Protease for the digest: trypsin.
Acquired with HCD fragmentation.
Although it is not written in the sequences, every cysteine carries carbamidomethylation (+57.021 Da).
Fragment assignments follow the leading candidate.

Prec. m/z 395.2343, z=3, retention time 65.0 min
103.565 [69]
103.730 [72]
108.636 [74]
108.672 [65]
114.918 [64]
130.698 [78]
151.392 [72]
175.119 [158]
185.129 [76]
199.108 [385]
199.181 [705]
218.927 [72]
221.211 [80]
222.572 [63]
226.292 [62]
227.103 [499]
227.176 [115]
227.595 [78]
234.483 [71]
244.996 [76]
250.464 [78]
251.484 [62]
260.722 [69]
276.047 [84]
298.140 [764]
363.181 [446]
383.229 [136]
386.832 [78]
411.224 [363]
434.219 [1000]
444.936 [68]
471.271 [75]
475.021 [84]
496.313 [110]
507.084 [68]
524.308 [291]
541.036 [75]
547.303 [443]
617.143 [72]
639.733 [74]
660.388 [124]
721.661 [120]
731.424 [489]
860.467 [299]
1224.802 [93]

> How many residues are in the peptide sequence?
Peptide length = 11 residues.

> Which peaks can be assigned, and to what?
ion	m/z
y1	175.119
int. AL	185.129
int. PE-CO	199.108
a2	199.181
int. PE	227.103
b2	227.176
int. PEA	298.140
y3	363.181
int. IPEA	411.224
y4	434.219
a5	496.313
b5	524.308
y5	547.303
y6	660.388
y7	731.424
y8	860.467

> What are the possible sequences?
* LIPEALLAGMR | very high, 99%

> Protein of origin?
BEN domain-containing protein 3 (BEND3, Q5T5X7), residues 77 to 87.

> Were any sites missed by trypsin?
No, none.

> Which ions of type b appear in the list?
b2 and b5.